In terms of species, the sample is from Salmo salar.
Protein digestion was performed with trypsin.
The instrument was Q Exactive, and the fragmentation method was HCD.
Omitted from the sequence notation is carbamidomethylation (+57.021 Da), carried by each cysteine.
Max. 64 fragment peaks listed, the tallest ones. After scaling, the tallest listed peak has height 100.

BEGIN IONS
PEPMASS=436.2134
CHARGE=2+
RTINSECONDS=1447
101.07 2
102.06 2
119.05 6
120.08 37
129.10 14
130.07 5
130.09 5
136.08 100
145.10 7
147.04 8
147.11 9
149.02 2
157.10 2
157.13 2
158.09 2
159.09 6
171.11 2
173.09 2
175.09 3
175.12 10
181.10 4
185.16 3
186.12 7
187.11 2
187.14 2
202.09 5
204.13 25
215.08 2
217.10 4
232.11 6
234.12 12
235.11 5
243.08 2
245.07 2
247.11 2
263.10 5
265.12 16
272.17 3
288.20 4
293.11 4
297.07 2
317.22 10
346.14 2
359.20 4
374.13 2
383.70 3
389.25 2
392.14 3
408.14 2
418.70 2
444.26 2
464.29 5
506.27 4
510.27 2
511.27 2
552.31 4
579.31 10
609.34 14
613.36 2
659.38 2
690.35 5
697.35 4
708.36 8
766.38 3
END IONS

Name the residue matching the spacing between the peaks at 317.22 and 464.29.
The gap comes to 147.07. The residue that fits is phenylalanine (F), residue mass 147.07.

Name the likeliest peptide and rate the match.
* YQ[+0.9840]DFLGK, firm

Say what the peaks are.
imm F = 120.08, y1-H2O = 129.10, y1-NH3 = 130.09, imm Y = 136.08, y1 = 147.11, int(LG) = 171.11, y2-H2O = 186.12, y2-NH3 = 187.11, y2 = 204.13, int(DF-CO) = 235.11, int(Q[+0.9840]D) = 245.07, int(DF) = 263.10, a2 = 265.12, b2 = 293.11, y3 = 317.22, int(Q[+0.9840]DF) = 392.14, b3 = 408.14, y4 = 464.29, y5 = 579.31, y6-H2O = 690.35, y6 = 708.36